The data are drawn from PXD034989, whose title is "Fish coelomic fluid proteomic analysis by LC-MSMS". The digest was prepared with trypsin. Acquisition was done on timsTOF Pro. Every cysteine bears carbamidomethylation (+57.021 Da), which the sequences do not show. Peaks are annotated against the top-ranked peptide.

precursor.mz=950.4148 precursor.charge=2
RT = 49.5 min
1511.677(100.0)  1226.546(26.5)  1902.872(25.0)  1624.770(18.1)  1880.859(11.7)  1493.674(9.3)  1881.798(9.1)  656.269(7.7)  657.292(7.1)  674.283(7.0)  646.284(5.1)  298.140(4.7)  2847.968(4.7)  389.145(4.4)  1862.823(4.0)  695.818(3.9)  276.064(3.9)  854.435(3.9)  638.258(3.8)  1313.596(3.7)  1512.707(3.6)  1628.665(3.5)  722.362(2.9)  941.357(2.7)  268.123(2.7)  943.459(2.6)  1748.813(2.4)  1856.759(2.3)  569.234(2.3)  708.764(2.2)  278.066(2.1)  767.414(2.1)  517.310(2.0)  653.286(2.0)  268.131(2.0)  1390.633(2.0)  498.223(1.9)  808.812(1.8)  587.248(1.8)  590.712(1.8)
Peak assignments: 517.310: y4, 767.414: y6 +SY, 854.435: y7 +S, 1226.546: y10 +PDC, 1313.596: y11 +S, 657.292: y11^2, 1511.677: y13 +PT, 1624.770: y14 +L, 276.064: b2 +DC, 389.145: b3 +L, 587.248: b5 +PT, 674.283: b6 +S, 1493.674: y13-18, 569.234: b5-18, 656.269: b6-18, 646.284: a6
Likeliest peptide: DCLPTSPDCSSYTLQR
Chance of being right: 90%
Runners-up: none in contention
Modifications: only the fixed ones | Calculated monoisotopic mass: 1898.8139 Da | Matched intensity: 66% | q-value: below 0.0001 | Neutral mass: 1898.815 Da